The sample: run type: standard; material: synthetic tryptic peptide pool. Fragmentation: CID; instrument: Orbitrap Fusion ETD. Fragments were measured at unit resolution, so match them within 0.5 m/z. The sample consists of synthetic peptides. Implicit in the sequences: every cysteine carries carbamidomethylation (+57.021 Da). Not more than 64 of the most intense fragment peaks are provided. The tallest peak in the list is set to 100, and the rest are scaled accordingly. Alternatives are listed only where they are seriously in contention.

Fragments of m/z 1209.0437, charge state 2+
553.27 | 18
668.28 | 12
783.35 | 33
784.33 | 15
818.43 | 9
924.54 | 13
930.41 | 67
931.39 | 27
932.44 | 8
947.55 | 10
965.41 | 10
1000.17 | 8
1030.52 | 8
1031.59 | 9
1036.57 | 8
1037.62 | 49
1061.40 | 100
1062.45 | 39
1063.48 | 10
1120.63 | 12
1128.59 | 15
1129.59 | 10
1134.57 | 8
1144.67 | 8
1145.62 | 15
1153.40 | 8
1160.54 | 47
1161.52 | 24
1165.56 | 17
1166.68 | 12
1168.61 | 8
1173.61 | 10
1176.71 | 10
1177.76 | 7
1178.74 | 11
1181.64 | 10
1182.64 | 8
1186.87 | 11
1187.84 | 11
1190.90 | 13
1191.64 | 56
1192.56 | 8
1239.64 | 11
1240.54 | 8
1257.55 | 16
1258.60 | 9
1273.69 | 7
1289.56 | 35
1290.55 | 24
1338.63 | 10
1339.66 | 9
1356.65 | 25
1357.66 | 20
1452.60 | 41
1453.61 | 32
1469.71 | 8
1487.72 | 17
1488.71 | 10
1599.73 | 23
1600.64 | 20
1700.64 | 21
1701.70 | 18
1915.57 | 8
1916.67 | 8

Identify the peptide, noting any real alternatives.
VMAVTSQTFYEVMFDDGSFSR
Est. probability: 99%
Also possible: nothing close

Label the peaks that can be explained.
ion	m/z
y5	553.27
y6 +D	668.28
y7 +D	783.35
y8 +F	930.41
y9 +M	1061.40
y10 +V	1160.54
y11 +E	1289.56
y12 +Y	1452.60
y13 +F	1599.73
y14 +T	1700.64
b8	818.43
b9 +F	965.41
b10 +Y	1128.59
b11 +E	1257.55
b12 +V	1356.65
b13 +M	1487.72
b9-H2O	947.55
b11-H2O	1239.64
b12-H2O	1338.63
b13-H2O	1469.71
y7 iso1	784.33
y8 iso1	931.39
y9 iso1	1062.45
b10 iso1	1129.59
y10 iso1	1161.52
b11 iso1	1258.60
y11 iso1	1290.55
b12 iso1	1357.66
y12 iso1	1453.61
b13 iso1	1488.71
y13 iso1	1600.64
y14 iso1	1701.70

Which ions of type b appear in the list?
b8, b9, b10, b11, b12 and b13.

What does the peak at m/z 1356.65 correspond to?
Ion b12 is the peak at m/z 1356.65: the first 12 residues (VMAVTSQTFYEV), charge 1+.